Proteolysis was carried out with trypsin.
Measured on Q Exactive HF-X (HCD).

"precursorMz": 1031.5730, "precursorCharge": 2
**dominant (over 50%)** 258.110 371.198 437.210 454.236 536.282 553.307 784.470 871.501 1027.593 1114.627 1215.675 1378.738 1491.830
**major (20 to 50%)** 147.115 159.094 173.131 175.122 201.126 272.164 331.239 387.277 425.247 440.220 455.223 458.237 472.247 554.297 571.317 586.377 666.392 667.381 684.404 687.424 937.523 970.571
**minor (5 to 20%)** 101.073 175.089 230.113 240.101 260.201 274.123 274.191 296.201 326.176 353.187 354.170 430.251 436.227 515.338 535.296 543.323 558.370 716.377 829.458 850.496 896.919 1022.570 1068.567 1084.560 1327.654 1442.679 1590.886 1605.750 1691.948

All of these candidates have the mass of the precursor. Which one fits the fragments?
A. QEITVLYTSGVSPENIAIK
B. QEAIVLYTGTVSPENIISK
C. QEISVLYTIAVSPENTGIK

Answer A: QEITVLYTSGVSPENIAIK.

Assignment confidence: very strong
Ions assigned:
101.073  a1
147.115  y1
173.131  internal TV-CO
201.126  internal TV
240.101  b2-H2O
258.110  b2
260.201  y2
331.239  y3
353.187  b3-H2O
354.170  b3-NH3
371.198  b3
454.236  b4-H2O
455.223  b4-NH3
472.247  b4
543.323  a5
553.307  b5-H2O
558.370  y5
571.317  b5
666.392  b6-H2O
667.381  b6-NH3
684.404  b6
784.470  y7
829.458  b7-H2O
871.501  y8
970.571  y9
1022.570  p-H2O++
1027.593  y10
1114.627  y11
1215.675  y12
1378.738  y13
1491.830  y14
1590.886  y15
1691.948  y16